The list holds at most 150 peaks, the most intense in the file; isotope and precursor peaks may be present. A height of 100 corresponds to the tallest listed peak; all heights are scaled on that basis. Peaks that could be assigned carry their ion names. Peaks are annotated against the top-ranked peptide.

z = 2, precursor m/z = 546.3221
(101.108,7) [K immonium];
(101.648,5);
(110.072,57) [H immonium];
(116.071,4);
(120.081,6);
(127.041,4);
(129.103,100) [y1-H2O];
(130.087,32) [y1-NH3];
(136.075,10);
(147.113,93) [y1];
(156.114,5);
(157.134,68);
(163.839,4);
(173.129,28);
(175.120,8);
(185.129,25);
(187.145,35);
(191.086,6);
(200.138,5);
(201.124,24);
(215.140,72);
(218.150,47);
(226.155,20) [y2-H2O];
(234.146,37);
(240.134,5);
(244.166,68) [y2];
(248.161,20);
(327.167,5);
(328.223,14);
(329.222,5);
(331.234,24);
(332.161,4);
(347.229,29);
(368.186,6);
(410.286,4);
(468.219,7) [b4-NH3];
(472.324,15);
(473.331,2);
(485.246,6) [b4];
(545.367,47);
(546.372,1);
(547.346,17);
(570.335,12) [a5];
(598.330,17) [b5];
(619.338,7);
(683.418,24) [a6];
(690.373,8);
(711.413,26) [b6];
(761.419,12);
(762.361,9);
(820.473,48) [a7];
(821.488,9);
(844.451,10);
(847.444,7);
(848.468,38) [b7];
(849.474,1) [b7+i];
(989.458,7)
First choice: VRDNILHPK
Assignment confidence: 99%
Chemical formula: C48H82N16O13 | Precursor mass error: +4.5 ppm | Matched intensity: 46%

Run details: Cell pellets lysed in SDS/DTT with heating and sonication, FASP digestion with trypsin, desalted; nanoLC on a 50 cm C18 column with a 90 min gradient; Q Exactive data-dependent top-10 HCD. Experimental condition: material: cell pellet. The digesting enzyme was trypsin. Recorded on Q Exactive.